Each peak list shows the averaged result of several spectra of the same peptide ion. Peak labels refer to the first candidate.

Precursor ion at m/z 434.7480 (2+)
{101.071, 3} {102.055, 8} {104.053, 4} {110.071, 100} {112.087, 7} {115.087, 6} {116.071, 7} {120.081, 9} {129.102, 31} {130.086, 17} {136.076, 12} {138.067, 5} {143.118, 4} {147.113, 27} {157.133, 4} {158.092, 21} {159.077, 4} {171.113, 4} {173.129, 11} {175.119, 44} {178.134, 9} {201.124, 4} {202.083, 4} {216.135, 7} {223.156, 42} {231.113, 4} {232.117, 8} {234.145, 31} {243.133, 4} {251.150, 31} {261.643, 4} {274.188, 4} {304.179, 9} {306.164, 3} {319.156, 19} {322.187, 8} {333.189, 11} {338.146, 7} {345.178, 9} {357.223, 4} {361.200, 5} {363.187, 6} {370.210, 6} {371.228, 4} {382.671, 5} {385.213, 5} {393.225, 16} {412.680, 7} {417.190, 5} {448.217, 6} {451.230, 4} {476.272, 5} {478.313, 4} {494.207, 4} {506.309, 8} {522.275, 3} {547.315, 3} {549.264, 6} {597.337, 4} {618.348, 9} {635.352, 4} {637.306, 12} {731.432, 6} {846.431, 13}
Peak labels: imm H = 110.07, a2 = 223.16, b2 = 251.15, y1-18 = 129.10, y2 = 234.15, y1 = 147.11, y1-17 = 130.09, b4 = 393.23, y6 = 618.35, y3-18 = 345.18, b3-18 = 304.18, b5 = 506.31, imm E = 102.06, b3 = 322.19, y2-18 = 216.14, y3 = 363.19, y7 = 731.43, int(AALE) = 385.21, y4 = 476.27, a5 = 478.31, int(LE) = 243.13, b6 = 635.35, y5 = 547.32
Ranked matches:
1) HLAALESK - 0.99
Theoretical neutral mass: 867.4814 Da; Bond coverage: 7 of 7; Taxon: Escherichia coli; Order not shown by the fragments: none

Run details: Origin (species): Escherichia coli. Fragmentation was carried out by HCD.